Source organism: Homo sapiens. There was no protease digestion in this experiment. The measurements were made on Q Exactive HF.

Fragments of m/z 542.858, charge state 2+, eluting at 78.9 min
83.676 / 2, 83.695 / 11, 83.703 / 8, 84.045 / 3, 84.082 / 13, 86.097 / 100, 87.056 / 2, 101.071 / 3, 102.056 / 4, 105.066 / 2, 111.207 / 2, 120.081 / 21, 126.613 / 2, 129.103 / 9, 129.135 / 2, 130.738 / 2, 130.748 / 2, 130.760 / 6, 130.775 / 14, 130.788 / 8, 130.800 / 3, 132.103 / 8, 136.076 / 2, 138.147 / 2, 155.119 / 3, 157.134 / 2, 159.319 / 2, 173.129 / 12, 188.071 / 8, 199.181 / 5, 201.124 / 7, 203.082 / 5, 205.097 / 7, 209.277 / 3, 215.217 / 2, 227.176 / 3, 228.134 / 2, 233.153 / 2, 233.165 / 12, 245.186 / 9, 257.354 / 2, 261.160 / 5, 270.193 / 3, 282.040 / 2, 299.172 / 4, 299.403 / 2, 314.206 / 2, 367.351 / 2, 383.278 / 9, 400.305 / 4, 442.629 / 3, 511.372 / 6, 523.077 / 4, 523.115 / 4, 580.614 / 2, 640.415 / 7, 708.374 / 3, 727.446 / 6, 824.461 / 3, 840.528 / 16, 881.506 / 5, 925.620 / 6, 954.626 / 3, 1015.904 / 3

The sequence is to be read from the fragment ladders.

Neutral precursor mass: 1083.701 Da, from m/z 542.858 at charge 2+.

b ions, from the N-terminus, starting at a proton (1.007):
b2 270.193: +269.186 = a mass that would fit L/I + R
b3 383.278: +113.085 = L/I
b4 511.372: +128.094 = K
b5 640.415: +129.043 = E
b6 727.446: +87.031 = S
b7 840.528: +113.082 = L/I
Delta mass, final b ion to full peptide (MH+ minus water): 226.17 = perhaps L/I + L/I

Partial sequence: [269.186]LKESL[226.17]. L is written for L/I.

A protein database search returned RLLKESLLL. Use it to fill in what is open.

269.186 Da is RL, whose residues add up to 269.185.
226.17 Da is LL, whose residues add up to 226.168.
Peptide mass: 1083.702 Da (calculated).

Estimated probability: 99%
Peak labels: 84.045 -> immonium E-H2O | 84.082 -> immonium K-NH3 | 86.097 -> immonium L/I | 102.056 -> immonium E | 132.103 -> y1+ | 227.176 -> y2-H2O+ | 245.186 -> y2+ | 270.193 -> b2+ | 314.206 -> int(SLL) | 383.278 -> b3+ | 511.372 -> b4+ | 640.415 -> b5+ | 727.446 -> b6+ | 840.528 -> b7+